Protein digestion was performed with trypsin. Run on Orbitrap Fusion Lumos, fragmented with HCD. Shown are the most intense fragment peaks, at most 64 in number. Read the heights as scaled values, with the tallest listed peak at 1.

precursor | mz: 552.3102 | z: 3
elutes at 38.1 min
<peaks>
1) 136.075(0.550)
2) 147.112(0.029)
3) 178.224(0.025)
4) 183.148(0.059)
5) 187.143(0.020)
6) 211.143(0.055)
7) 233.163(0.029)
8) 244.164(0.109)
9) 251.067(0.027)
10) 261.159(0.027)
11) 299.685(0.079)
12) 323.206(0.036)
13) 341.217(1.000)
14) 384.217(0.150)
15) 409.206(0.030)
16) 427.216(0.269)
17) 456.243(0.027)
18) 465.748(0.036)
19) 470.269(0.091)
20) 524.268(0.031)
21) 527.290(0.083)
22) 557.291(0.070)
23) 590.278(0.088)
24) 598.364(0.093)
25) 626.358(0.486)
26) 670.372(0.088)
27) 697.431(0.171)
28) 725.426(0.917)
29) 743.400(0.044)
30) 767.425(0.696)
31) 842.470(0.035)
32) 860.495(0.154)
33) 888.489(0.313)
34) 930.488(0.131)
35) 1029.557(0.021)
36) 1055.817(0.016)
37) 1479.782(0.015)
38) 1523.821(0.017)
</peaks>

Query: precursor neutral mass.
Using (m/z − 1.00728) × 3, the mass is 1653.909 Da.

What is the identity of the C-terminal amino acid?
Lysine [K].

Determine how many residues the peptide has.
15 residues in total.

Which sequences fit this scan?
VRVDGVVYPLTDPPK
P(correct): 0.99
Other contenders: nothing close

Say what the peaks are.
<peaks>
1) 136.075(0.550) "immonium Y"
2) 147.112(0.029) "y1+"
3) 178.224(0.025) "?"
4) 183.148(0.059) "internal-PL-CO"
5) 187.143(0.020) "?"
6) 211.143(0.055) "internal-PL"
7) 233.163(0.029) "?"
8) 244.164(0.109) "y2+"
9) 251.067(0.027) "?"
10) 261.159(0.027) "?"
11) 299.685(0.079) "?"
12) 323.206(0.036) "y3-H2O+"
13) 341.217(1.000) "y3+"
14) 384.217(0.150) "y7++"
15) 409.206(0.030) "?"
16) 427.216(0.269) "internal-PLTD"
17) 456.243(0.027) "y4+"
18) 465.748(0.036) "y8++"
19) 470.269(0.091) "b4+"
20) 524.268(0.031) "internal-PLTDP"
21) 527.290(0.083) "b5+"
22) 557.291(0.070) "y5+"
23) 590.278(0.088) "?"
24) 598.364(0.093) "a6+"
25) 626.358(0.486) "b6+"
26) 670.372(0.088) "y6+"
27) 697.431(0.171) "a7+"
28) 725.426(0.917) "b7+"
29) 743.400(0.044) "?"
30) 767.425(0.696) "y7+"
31) 842.470(0.035) "?"
32) 860.495(0.154) "a8+"
33) 888.489(0.313) "b8+"
34) 930.488(0.131) "y8+"
35) 1029.557(0.021) "y9+"
36) 1055.817(0.016) "?"
37) 1479.782(0.015) "?"
38) 1523.821(0.017) "?"
</peaks>

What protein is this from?
UvrABC system protein A (uvrA, A0QYW4), residues 178 to 192.

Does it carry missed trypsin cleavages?
1 skipped, after R2.